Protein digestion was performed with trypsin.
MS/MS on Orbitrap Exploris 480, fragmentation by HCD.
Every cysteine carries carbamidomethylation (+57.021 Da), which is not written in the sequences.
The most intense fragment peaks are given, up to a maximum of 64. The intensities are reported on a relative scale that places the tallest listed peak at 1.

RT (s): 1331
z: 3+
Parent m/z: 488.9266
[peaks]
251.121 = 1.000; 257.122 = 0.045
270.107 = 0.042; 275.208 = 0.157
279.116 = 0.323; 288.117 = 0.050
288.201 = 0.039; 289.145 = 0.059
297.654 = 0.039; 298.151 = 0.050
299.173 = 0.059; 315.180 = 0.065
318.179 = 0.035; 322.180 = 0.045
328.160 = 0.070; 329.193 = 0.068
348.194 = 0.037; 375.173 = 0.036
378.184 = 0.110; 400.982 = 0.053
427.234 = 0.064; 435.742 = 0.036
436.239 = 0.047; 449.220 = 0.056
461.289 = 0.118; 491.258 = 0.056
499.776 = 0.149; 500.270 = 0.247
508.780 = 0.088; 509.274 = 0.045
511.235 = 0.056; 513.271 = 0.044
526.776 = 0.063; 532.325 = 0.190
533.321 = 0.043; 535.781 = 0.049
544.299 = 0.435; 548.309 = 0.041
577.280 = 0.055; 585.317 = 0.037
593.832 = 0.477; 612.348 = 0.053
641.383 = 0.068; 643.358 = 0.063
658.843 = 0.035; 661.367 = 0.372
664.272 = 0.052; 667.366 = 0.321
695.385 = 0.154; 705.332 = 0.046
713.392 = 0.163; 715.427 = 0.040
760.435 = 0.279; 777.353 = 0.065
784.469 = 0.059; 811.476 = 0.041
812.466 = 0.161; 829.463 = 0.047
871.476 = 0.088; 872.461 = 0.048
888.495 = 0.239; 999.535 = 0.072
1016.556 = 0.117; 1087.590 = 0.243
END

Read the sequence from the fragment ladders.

The precursor appears at m/z 488.9266 with charge 3+; its neutral mass is 1463.758 Da.

The y series goes from the C-terminus, and its starting value is water plus a proton (19.018):
y2 275.208: +256.190 = maybe K + K
y3 461.289: +186.081 = W
y4 532.325: +71.036 = A
y5 661.367: +129.042 = E
y6 760.435: +99.068 = V
y7 888.495: +128.060 = Q
y8 1016.556: +128.061 = Q
y9 1087.590: +71.034 = A
Between the last y ion and the whole peptide (MH+): 377.18 = an unassigned stretch

The b ions, taken from the N-terminus, build up from a proton (1.007):
b2 279.116: +278.109 = a mass that would fit D + Y, or F + M
b3 378.184: +99.068 = V
b4 449.220: +71.036 = A
b5 577.280: +128.060 = Q
b6 705.332: +128.052 = Q

From these steps alone: <278.109>VAQQVEAW<256.190>.

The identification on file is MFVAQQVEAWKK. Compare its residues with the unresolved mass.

278.109: MF, 278.109 by calculation
256.190: KK, 256.190 by calculation
Calculated mass 1463.760 Da; observed 1463.758 Da.

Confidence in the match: 99%
Annotated peaks: 251.121 [a2]; 593.832 [y10^2+]; 544.299 [y9^2+]; 661.367 [y5]; 279.116 [b2]; 667.366 [y11^2+]; 760.435 [y6]; 500.270 [y8-17^2+]; 1087.590 [y9]; 888.495 [y7]; 532.325 [y4]; 275.208 [y2]; 499.776 [y8-18^2+]; 461.289 [y3]; 1016.556 [y8]; 378.184 [b3]; 508.780 [y8^2+]; 871.476 [y7-17]; 328.160 [AQQ internal]; 315.180 [WK internal]; 643.358 [y5-18]; 299.173 [VAQ internal]; 449.220 [b4]; 577.280 [b5]; 535.781 [y9-17^2+]; 436.239 [y7-17^2+]; 705.332 [b6]; 257.122 [QQ internal]; 322.180 [y5-18^2+]; 585.317 [y10-17^2+]; 435.742 [y7-18^2+]; 318.179 [FVA internal]